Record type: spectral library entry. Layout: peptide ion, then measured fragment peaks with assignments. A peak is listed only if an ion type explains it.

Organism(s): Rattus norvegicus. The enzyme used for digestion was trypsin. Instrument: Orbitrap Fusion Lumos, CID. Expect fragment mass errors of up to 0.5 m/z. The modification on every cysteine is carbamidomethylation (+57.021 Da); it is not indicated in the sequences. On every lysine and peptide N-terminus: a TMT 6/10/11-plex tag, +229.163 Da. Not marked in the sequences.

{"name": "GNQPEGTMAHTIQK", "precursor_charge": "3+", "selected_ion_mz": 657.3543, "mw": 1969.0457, "peakList": {"376.23": [28, "y1"], "504.29": [70, "y2"], "617.46": [100, "y3"], "626.49": [97, "b4 or b10^2"], "677.63": [71, "b11^2"], "718.44": [68, "y4"], "755.29": [15, "b5"], "855.45": [19, "y5"], "913.45": [9, "b7"], "1044.53": [8, "b8"], "1115.52": [32, "b9"]}}
Match probability: 0.99

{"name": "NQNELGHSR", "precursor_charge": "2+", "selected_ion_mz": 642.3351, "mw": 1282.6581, "peakList": {"344.21": [4, "b1"], "399.32": [2, "y3"], "456.16": [5, "y4"], "472.17": [5, "b2"], "551.34": [4, "y5-H2O"], "555.27": [9, "b8^2"], "569.28": [25, "y5 or b3-NH3"], "633.56": [100, "precursor-H2O^2"], "715.38": [23, "b4"], "812.24": [4, "y7"], "828.47": [8, "b5"], "885.37": [10, "b6"], "940.43": [5, "y8"], "1022.57": [4, "b7"], "1109.51": [7, "b8"]}}
Match probability: 0.99

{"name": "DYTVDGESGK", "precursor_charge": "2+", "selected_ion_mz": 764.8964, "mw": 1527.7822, "peakList": {"345.20": [11, "b1"], "376.25": [4, "y1"], "433.31": [5, "y2"], "480.19": [2, "a2"], "508.24": [10, "b2"], "520.32": [20, "y3"], "591.34": [3, "b3-H2O"], "609.25": [12, "b3"], "649.30": [4, "y4"], "680.43": [3, "a4"], "690.29": [4, "b4-H2O"], "706.39": [92, "y5"], "707.33": [8, "y5 M+1"], "708.38": [11, "b4"], "755.90": [27, "precursor-H2O^2"], "805.48": [3, "b5-H2O"], "821.47": [15, "y6"], "822.44": [3, "y6 M+1"], "823.39": [100, "b5"], "824.46": [4, "b5 M+1"], "880.43": [3, "b6"], "920.48": [10, "y7"], "1009.52": [14, "b7"], "1021.53": [14, "y8"], "1096.61": [4, "b8"], "1153.57": [2, "b9"], "1184.68": [17, "y9"]}}
Match probability: 0.99